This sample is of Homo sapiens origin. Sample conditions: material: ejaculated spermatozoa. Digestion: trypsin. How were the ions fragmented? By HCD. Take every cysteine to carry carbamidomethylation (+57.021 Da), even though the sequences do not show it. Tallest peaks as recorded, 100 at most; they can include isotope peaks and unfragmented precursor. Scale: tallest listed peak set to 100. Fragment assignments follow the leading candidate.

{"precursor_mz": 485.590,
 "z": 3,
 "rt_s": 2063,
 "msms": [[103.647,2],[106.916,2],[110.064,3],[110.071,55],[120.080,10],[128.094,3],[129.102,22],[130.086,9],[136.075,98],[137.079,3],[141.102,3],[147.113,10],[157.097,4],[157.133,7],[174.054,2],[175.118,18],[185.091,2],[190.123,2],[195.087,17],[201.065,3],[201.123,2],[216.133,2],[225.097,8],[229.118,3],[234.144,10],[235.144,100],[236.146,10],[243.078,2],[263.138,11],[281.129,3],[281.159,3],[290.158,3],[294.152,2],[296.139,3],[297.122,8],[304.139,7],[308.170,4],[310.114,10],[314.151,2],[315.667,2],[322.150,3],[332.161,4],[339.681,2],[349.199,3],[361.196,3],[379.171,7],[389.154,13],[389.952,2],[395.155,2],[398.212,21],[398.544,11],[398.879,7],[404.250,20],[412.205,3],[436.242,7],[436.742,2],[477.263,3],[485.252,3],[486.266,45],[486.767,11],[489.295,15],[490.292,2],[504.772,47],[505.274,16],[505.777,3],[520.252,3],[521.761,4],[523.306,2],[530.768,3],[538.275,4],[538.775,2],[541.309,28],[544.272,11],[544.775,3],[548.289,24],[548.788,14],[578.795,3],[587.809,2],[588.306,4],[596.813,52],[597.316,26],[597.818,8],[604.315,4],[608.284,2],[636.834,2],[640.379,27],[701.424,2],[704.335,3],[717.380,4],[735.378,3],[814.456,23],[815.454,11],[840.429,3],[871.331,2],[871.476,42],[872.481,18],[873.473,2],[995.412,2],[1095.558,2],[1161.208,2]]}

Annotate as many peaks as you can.
a2 235.144
imm Y 136.075
imm H 110.071
y10^2 596.813
y8^2 504.772
y7 871.476
y10^2 isotope 597.316
y9^2 548.289
y6 814.456
y10^3 398.212
y1 175.118
y7 isotope 872.481
HG internal 195.087
y8^2 isotope 505.274
y3 489.295
y9^2 isotope 548.788
y6 isotope 815.454
y10^3 isotope 398.544
b2 263.138
a2 isotope 236.146
y10^2 2nd isotope 597.818
SH internal 225.097
PSH-H2O internal 304.139
PSHG internal 379.171
y7^2 436.242
y10^3 2nd isotope 398.879
y4 604.315
y10-NH3^2 588.306
PS-CO internal 157.097
LD internal 229.118
imm Y isotope 137.079
PSH internal 322.150
y8^2 2nd isotope 505.777
y2 361.196
LD-CO internal 201.123
PS internal 185.091
y7^2 isotope 436.742
y10-H2O^2 587.809
y4-NH3^2 294.152
y9 1095.558

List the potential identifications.
1) YVPSHGPLDKWR (confidence 99%)